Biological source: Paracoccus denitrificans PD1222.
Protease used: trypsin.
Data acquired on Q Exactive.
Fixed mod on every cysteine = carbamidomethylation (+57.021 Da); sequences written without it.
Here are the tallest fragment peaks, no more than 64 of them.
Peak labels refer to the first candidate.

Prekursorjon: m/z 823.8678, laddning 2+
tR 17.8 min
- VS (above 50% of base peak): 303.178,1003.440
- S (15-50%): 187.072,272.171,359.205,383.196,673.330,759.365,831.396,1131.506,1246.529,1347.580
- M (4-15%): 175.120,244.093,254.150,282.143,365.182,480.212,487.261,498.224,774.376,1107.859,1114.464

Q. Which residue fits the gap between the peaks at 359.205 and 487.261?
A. The step is 128.056; glutamine (Q) has residue mass 128.059 and matches it.

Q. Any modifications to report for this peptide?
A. None.

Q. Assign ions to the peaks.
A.
  175.120 y1+ +R
  272.171 y2+ +P
  359.205 y3+ +S
  487.261 y4+ +Q
  673.330 y6+ +GE
  774.376 y7+ +T
  831.396 y8+ +G
  1003.440 y10+ +GD
  1131.506 y11+ +Q
  1246.529 y12+ +D
  1347.580 y13+ +T
  187.072 b2+ +EG
  282.143 b3-H2O+
  383.196 b4-H2O+
  498.224 b5-H2O+
  244.093 int(DQ)

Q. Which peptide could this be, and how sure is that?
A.
- EGLTDQGDGTGEQSPR (99%)

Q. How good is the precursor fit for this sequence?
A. Taking 823.8663 as the calculated m/z, the error equals +1.9 ppm.